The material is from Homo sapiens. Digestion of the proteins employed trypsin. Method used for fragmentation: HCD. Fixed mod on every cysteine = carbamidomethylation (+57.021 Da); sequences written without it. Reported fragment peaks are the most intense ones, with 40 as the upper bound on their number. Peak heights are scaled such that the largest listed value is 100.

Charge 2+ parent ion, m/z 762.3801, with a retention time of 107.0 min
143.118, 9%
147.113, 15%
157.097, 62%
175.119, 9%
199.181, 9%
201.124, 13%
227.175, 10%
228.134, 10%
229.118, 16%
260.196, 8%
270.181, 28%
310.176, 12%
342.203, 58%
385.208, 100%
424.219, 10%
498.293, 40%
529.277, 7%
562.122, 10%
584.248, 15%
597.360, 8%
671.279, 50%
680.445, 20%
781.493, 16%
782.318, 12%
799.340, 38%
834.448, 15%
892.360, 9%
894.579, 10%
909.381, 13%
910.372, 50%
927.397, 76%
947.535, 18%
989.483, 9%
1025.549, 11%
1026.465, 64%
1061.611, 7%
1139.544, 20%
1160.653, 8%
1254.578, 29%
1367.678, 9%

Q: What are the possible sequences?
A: (carb)-LLDLVQQSCNYK
Confidence: almost certain, 99%

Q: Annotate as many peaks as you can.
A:
147.113  y1
157.097  b1
201.124  LD-28 internal
228.134  VQ internal
229.118  LD internal
270.181  b2
310.176  y2
342.203  LDL internal
385.208  b3
424.219  y3
498.293  b4
584.248  y4
597.360  b5
671.279  y5
782.318  y6-17
799.340  y6
909.381  y7-18
910.372  y7-17
927.397  y7
1026.465  y8
1139.544  y9
1254.578  y10

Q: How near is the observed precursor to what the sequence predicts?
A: A theoretical m/z of 762.3798 puts the error at +0.4 ppm.